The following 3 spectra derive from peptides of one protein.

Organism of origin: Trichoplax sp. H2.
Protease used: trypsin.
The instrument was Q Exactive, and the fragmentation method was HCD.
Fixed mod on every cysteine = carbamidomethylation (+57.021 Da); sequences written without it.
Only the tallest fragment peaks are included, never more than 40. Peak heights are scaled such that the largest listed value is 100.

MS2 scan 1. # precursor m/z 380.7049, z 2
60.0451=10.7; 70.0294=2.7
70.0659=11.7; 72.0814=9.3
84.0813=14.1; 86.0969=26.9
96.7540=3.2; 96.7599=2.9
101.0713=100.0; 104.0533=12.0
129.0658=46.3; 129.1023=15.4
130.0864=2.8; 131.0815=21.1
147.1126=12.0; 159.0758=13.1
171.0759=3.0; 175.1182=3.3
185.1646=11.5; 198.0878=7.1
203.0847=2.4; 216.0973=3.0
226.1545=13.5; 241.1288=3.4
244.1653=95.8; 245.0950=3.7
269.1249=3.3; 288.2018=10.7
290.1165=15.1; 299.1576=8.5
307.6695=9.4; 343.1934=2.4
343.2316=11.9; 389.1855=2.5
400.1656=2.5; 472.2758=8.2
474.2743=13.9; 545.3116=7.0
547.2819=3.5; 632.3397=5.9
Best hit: GASAMVPK
Certainty: secure
Annotation:
ion	m/z
immonium S	60.0451
immonium P	70.0659
immonium V	72.0814
immonium K-NH3	84.0813
a2	101.0713
immonium M	104.0533
b2	129.0658
y1-H2O	129.1023
y1-NH3	130.0864
int. AS-CO	131.0815
y1	147.1126
int. AS	159.0758
b3-H2O	198.0878
int. AM	203.0847
b3	216.0973
y2-H2O	226.1545
y2	244.1653
b4-H2O	269.1249
int. SAM	290.1165
y6-H2O++	307.6695
y3	343.2316
int. SAMV	389.1855
b5-H2O	400.1656
y4	474.2743
y5	545.3116
y6	632.3397

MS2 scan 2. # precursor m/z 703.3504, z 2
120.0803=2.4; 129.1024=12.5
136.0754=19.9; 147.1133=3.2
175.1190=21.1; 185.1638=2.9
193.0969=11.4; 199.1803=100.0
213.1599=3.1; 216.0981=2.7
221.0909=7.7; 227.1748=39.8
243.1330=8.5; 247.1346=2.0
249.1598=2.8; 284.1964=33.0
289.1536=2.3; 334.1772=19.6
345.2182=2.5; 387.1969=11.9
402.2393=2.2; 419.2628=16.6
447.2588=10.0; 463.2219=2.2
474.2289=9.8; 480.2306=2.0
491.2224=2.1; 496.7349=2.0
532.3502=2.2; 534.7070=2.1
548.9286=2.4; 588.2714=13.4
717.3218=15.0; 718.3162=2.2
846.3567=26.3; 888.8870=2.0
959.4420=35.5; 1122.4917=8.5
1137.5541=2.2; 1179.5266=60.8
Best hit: LLGYLEENSPDR
Certainty: secure
Annotation:
ion	m/z
immonium Y	136.0754
y1	175.1190
int. GY-CO	193.0969
a2	199.1803
int. GY	221.0909
b2	227.1748
int. LE	243.1330
b3	284.1964
int. LGY	334.1772
y3	387.1969
a4	419.2628
b4	447.2588
y4	474.2289
y5	588.2714
y6	717.3218
y7	846.3567
y8	959.4420
y9	1122.4917
y10	1179.5266

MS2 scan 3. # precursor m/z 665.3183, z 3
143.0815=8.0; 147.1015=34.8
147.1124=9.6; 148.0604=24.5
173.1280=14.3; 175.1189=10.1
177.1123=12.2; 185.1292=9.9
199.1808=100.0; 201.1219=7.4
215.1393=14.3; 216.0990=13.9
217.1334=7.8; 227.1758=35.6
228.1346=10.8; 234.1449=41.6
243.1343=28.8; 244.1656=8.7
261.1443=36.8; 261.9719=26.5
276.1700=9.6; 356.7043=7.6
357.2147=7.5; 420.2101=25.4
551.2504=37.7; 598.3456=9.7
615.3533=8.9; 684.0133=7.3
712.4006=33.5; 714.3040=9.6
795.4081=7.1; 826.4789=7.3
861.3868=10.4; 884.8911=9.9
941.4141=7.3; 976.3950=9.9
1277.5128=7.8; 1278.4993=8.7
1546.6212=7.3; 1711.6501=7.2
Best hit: ILNTFKDWDFYMGESK
Certainty: secure
Annotation:
ion	m/z
y1	147.1124
a2	199.1808
int. NT	216.0990
b2	227.1758
int. LN	228.1346
y2	234.1449
int. FK	276.1700
y4	420.2101
y5	551.2504
y6	714.3040
y7	861.3868
y8	976.3950
y10	1277.5128

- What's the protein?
  TCTP domain-containing protein (TRIADDRAFT_36985, B3RLY3, Trichoplax adhaerens).

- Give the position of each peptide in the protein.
  LLGYLEENSPDR (96-107), GASAMVPK (114-121), ILNTFKDWDFYMGESK (122-137).

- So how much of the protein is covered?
  36 of 169 amino acid residues (21%).